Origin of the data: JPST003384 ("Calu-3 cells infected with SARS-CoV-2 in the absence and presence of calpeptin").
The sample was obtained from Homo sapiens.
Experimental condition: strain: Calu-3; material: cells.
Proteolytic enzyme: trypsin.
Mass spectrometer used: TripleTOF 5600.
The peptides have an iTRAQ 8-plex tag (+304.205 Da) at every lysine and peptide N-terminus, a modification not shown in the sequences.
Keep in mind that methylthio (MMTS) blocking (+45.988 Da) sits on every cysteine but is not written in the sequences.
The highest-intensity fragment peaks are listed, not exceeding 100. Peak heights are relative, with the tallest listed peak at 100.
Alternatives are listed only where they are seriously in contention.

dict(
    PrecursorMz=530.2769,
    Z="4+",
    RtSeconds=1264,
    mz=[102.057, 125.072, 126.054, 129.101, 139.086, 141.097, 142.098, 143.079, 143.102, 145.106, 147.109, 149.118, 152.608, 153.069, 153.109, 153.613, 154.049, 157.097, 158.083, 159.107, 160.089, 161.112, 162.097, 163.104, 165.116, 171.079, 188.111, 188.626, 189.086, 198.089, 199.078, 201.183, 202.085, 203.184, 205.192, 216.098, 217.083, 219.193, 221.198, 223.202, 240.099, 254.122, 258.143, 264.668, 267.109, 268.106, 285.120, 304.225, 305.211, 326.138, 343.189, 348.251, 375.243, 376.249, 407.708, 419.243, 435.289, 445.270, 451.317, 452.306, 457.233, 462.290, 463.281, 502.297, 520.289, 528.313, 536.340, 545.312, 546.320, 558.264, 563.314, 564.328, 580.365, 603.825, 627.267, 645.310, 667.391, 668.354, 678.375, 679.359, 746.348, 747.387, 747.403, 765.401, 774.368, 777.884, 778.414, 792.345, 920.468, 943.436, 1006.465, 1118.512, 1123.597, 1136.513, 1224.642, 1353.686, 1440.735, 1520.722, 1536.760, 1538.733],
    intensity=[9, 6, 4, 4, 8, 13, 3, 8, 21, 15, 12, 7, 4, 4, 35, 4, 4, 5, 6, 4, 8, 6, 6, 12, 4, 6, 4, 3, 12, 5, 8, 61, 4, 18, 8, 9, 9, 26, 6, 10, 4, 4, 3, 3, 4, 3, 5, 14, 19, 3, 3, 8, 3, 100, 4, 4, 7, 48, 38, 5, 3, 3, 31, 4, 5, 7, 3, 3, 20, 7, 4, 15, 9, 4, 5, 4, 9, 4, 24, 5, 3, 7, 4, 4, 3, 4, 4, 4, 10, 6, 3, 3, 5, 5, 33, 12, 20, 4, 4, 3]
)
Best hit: ASTNSETNRGESEK
Confidence: 0.99
Mods: only the fixed ones; Chemical formula: C71[13C]14H144N26[15N]2O34; Monoisotopic mass: 2117.0810 Da; Bond coverage: 10 of 13; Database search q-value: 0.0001; Protein match: Myelin basic protein (MBP, P02686); Position in protein: 15-28; Species: Homo sapiens; Order not fixed by the main ion series: N8-E11
Marked peaks: 189.09: int. ST, 198.09: int. TN-18, 216.10: int. TN, 217.08: int. SE, 305.21: whole tag, 348.25: a1, 376.25: b1, 435.29: a2, 445.27: b2-18, 451.32: y1, 463.28: b2, 546.32: b3-18, 564.33: b3, 580.37: y2, 603.83: y8-18^2, 667.39: y3, 678.38: b4, 747.39: b5-18, 765.40: b5, 777.88: y11^2, 1123.60: y7, 1224.64: y8, 1353.69: y9, 1520.72: b12-18, 1536.76: y11-18, 1538.73: b12